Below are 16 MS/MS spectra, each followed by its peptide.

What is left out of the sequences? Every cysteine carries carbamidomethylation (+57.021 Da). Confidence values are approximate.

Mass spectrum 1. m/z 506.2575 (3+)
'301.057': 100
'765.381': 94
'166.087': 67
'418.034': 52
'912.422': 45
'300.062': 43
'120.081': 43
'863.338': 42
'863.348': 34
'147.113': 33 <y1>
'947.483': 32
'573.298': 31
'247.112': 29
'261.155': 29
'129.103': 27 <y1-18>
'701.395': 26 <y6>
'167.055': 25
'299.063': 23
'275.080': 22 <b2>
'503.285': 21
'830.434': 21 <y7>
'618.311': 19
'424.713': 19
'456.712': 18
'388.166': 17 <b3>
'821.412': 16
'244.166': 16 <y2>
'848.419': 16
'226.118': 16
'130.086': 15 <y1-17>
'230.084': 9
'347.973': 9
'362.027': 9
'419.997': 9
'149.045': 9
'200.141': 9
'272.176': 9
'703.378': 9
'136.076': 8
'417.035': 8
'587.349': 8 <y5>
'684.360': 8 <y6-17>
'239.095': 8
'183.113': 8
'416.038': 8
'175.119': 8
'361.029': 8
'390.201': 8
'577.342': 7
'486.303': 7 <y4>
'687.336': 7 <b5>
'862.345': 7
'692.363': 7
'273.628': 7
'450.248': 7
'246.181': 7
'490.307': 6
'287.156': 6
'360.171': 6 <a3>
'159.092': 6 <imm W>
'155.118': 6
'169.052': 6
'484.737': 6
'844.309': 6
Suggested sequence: CNIWLENTNKPK
Certainty: high
Molecular formula: C66H105N19O20S
Backbone bonds with an ion: 8 of 11

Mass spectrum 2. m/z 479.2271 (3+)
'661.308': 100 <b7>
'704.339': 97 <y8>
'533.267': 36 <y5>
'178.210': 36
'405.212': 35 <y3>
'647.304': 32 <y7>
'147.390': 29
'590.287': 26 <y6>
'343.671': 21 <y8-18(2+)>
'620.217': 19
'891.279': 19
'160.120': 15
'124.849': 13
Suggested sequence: GRGFGGEAGGGGATER
Certainty: fairly high
Molecular formula: C57H90N22O22
Backbone bonds with an ion: 6 of 15

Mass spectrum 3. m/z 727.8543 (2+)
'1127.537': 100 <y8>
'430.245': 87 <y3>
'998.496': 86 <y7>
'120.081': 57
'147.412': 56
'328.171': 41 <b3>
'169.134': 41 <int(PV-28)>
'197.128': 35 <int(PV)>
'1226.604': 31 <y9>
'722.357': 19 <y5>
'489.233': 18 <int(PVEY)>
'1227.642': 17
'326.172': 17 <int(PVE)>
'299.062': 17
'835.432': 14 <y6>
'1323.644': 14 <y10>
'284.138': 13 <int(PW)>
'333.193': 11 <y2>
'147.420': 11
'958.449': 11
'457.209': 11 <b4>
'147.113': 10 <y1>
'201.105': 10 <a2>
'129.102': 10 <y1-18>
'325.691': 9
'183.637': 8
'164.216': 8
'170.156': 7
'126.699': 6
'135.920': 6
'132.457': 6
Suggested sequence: MPVEYIYEPWK
Certainty: high
Molecular formula: C71H99N13O18S
Backbone bonds with an ion: 9 of 10

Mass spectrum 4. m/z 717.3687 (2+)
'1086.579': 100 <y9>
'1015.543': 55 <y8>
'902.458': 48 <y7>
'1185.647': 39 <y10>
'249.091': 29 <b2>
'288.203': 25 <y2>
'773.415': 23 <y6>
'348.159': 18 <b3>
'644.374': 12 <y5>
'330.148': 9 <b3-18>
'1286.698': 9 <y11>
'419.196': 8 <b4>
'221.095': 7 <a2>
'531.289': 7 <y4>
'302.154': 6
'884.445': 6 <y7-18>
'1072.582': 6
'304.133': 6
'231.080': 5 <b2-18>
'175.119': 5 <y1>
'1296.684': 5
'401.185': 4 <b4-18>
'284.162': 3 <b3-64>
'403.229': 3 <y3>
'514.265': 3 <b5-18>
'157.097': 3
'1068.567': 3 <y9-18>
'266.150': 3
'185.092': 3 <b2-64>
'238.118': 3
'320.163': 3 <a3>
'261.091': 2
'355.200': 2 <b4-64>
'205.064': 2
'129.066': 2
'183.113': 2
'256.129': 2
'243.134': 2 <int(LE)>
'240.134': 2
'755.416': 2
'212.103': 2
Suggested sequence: M(+15.99)TVALEELQDLR
Certainty: high
Molecular formula: C60H104N16O22S
Backbone bonds with an ion: 11 of 11

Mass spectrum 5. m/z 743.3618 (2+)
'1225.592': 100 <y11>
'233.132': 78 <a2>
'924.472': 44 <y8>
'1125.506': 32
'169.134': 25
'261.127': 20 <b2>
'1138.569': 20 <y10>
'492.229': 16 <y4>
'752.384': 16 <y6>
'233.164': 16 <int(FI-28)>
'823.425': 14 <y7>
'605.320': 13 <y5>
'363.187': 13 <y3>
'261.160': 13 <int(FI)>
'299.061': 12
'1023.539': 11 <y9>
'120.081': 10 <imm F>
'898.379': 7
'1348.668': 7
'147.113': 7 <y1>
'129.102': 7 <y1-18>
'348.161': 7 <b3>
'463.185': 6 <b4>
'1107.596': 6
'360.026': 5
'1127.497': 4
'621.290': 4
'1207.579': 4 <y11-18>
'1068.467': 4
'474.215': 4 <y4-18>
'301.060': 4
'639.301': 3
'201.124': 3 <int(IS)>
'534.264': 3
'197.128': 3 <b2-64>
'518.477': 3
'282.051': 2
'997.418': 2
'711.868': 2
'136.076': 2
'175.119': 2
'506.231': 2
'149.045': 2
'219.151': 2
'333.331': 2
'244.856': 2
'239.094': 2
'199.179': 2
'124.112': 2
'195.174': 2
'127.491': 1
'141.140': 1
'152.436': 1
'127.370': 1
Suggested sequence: M(+15.99)ISDVTAFIESEK
Certainty: high
Molecular formula: C64H104N14O24S
Backbone bonds with an ion: 10 of 12

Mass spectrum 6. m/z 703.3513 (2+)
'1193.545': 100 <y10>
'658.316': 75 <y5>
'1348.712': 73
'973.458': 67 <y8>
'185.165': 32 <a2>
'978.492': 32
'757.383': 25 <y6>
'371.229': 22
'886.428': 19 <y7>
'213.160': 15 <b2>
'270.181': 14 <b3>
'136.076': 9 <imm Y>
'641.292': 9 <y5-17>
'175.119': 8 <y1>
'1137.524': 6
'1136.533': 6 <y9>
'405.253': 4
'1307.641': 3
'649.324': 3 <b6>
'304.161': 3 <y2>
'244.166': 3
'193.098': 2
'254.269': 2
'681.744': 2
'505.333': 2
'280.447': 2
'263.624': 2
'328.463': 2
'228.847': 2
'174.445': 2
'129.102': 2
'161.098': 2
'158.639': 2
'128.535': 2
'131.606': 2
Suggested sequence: VLGYSEVPQEER
Certainty: high
Molecular formula: C61H96N16O22
Backbone bonds with an ion: 8 of 11

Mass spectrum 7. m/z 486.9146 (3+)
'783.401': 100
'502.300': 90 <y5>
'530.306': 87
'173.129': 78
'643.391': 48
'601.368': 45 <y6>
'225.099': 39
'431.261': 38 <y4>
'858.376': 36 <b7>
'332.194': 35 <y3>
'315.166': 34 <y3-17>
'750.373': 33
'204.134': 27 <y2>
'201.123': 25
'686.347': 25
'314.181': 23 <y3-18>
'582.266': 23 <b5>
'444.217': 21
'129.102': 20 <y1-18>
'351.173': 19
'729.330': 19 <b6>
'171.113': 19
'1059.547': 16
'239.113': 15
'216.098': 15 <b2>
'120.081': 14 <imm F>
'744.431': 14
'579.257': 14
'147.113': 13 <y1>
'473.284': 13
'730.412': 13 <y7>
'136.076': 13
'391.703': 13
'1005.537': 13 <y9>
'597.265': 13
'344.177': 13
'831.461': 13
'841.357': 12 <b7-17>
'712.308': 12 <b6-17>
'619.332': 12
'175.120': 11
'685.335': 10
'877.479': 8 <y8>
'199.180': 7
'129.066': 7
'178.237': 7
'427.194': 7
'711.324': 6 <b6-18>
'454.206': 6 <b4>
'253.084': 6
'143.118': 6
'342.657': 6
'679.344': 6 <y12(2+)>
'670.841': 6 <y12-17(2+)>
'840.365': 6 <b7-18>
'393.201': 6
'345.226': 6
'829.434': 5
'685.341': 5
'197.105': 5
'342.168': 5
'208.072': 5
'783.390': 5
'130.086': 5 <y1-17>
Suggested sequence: TNTHQFEVAVQGK
Certainty: high
Molecular formula: C63H99N19O21
Backbone bonds with an ion: 11 of 12

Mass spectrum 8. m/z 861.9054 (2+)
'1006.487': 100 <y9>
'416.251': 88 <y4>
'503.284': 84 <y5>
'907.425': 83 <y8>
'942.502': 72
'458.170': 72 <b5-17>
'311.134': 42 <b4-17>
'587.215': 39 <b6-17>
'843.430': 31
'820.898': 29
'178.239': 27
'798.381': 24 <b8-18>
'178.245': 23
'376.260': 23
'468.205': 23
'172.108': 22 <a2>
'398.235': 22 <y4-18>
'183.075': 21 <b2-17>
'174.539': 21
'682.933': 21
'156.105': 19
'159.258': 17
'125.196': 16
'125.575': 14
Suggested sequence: QAAGM(+15.99)EIVM(+15.99)QESPTAK
Certainty: fairly high
Molecular formula: C70H119N19O27S2
Backbone bonds with an ion: 4 of 15

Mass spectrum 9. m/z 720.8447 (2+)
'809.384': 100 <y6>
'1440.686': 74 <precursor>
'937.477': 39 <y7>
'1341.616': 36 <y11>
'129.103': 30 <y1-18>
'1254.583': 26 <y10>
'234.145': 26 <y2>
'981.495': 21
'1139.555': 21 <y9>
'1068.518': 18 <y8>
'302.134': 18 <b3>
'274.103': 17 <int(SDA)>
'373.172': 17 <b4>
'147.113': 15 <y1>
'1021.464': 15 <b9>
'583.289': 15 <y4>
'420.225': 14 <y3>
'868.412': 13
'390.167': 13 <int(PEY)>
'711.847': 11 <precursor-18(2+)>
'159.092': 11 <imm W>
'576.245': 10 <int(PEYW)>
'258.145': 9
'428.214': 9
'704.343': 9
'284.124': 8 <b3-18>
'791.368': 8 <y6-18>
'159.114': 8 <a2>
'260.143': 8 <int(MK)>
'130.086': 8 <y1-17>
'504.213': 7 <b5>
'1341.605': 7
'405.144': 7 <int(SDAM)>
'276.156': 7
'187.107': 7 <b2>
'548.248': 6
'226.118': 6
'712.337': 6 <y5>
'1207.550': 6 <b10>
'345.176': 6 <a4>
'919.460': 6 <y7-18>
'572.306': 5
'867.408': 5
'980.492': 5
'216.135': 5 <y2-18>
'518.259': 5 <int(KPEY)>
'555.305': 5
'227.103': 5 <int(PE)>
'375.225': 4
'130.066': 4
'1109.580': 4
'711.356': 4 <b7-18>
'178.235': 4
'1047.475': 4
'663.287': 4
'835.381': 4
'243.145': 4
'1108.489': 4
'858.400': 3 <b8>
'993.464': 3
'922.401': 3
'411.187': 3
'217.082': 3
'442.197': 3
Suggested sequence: VSDAMKPEYWSK
Certainty: high
Molecular formula: C65H97N15O20S
Backbone bonds with an ion: 11 of 11

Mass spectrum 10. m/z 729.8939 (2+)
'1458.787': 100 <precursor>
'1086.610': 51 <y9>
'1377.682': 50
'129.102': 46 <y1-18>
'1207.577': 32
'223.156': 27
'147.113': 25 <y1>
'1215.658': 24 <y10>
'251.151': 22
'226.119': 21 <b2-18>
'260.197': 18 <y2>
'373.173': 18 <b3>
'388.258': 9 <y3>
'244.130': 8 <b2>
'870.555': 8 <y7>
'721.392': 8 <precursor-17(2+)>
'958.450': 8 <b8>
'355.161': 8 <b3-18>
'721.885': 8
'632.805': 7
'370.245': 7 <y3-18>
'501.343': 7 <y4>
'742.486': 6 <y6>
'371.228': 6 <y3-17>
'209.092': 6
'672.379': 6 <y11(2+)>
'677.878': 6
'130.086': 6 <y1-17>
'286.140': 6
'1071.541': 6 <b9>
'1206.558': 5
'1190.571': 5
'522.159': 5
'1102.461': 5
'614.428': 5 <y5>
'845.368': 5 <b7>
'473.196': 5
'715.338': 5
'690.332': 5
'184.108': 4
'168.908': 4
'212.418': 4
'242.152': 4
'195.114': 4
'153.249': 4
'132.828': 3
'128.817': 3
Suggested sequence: DKESEQQLLQLK
Certainty: high
Molecular formula: C62H107N17O23
Backbone bonds with an ion: 10 of 11

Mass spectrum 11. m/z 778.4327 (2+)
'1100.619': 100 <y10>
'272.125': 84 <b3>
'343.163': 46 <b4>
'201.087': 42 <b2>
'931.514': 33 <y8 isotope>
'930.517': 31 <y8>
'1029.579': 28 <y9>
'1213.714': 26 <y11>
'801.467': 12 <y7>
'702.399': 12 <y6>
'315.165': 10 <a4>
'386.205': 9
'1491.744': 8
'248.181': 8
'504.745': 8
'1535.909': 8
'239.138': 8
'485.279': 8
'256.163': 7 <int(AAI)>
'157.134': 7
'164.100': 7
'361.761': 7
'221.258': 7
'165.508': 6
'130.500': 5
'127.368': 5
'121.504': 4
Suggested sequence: AEAAIAVEVAEEILK
Certainty: high
Molecular formula: C69H118N16O24
Backbone bonds with an ion: 8 of 14

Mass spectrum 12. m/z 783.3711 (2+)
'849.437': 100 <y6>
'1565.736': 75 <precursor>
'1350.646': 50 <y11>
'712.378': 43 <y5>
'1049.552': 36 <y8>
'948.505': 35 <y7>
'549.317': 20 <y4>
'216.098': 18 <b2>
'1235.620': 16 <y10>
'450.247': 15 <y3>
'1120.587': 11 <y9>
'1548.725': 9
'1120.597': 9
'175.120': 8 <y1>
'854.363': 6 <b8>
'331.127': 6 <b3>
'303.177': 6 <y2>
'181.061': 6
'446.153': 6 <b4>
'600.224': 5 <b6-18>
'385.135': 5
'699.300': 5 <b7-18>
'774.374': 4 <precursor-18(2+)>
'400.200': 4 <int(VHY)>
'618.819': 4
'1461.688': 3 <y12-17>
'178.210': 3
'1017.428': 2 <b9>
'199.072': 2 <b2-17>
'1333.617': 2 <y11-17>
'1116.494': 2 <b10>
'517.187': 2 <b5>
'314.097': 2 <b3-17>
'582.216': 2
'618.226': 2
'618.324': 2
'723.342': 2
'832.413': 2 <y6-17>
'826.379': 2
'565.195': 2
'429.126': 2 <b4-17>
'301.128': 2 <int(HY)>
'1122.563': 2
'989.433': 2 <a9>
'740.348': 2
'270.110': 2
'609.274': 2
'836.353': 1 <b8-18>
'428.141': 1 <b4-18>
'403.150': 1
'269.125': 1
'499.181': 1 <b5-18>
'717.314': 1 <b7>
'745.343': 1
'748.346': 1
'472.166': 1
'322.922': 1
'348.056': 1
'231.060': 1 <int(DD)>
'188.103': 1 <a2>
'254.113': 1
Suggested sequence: SQDDATVHYVFQR
Certainty: high
Molecular formula: C68H100N20O23
Backbone bonds with an ion: 11 of 12

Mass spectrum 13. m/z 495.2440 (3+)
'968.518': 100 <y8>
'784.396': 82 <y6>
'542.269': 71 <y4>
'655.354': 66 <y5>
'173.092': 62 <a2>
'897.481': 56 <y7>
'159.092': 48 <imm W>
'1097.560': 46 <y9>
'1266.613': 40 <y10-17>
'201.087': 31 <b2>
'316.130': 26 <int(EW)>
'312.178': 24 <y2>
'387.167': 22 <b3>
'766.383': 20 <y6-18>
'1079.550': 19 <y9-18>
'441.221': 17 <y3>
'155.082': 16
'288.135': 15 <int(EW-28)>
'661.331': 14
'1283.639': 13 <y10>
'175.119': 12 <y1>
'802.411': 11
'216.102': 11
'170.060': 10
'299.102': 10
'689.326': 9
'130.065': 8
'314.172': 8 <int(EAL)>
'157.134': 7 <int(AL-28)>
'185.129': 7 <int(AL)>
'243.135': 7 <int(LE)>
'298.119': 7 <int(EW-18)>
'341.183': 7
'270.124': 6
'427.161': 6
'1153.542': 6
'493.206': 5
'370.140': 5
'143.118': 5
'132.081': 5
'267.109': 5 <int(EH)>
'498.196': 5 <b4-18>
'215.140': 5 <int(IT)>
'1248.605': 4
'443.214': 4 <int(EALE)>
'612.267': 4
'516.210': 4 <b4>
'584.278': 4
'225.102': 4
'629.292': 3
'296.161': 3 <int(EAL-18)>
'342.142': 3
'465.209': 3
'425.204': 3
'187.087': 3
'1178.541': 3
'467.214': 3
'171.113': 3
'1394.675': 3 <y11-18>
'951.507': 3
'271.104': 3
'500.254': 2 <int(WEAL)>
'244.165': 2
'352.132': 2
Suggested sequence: AEWEALEITEHR
Certainty: high
Molecular formula: C65H98N18O22
Backbone bonds with an ion: 10 of 11

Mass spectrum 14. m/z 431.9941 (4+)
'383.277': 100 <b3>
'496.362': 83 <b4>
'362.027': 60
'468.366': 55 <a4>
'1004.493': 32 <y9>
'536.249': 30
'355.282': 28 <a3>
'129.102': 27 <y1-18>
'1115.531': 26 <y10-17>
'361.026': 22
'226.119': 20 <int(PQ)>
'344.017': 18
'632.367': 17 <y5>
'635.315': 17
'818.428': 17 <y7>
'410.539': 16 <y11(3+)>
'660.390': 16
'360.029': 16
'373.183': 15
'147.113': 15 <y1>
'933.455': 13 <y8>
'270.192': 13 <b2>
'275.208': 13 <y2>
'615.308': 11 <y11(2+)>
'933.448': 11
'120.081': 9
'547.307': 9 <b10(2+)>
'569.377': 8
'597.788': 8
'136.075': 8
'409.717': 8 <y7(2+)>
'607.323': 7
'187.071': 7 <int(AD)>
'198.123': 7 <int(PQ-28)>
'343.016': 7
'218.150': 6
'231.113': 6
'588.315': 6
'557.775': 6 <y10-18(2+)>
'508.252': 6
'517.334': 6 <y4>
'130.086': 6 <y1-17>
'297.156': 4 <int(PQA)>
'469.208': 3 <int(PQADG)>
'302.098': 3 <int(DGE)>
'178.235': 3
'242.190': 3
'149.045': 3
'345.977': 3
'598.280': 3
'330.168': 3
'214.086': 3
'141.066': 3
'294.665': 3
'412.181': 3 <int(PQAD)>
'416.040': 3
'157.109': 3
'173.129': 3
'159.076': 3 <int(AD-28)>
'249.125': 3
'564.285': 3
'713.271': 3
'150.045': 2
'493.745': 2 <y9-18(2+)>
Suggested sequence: RLLIPQADGEDELKK
Certainty: high
Molecular formula: C75H129N21O25
Backbone bonds with an ion: 10 of 14

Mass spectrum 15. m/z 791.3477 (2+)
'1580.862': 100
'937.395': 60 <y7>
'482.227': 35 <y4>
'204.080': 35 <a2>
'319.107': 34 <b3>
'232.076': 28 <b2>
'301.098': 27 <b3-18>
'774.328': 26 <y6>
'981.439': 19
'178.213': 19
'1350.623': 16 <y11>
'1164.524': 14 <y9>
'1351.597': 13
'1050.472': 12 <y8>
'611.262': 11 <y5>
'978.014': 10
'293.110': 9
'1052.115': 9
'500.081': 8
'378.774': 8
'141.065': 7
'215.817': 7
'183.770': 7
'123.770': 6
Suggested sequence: CASVNIYYEGYDK
Certainty: high
Molecular formula: C70H100N16O24S
Backbone bonds with an ion: 8 of 12

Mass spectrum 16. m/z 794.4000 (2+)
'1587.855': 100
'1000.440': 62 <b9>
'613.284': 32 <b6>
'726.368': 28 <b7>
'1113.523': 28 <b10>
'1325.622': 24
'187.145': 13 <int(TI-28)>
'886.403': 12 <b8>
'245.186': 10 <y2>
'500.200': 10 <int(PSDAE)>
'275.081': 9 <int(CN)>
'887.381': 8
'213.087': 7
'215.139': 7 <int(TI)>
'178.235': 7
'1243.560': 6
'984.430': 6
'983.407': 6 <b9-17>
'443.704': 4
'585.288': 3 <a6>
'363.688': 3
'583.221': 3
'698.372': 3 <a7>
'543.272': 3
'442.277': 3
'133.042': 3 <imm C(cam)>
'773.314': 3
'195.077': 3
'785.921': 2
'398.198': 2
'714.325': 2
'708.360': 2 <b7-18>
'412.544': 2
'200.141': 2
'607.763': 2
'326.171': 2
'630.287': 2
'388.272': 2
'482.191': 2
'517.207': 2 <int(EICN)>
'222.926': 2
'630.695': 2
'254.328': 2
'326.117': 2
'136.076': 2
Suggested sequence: LPSDAEICNIETII
Certainty: fairly high
Molecular formula: C68H114N16O25S
Backbone bonds with an ion: 6 of 13

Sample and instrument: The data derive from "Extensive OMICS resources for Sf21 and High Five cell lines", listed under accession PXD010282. Species in the dataset: Spodoptera frugiperda and Trichoplusia ni. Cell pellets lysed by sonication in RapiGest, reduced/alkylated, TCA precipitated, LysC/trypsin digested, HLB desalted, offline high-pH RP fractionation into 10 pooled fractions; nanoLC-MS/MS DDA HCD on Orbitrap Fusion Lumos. Digestion of the proteins employed trypsin. Processing: isotope clusters collapsed and converted to charge 1; other peaks left as measured.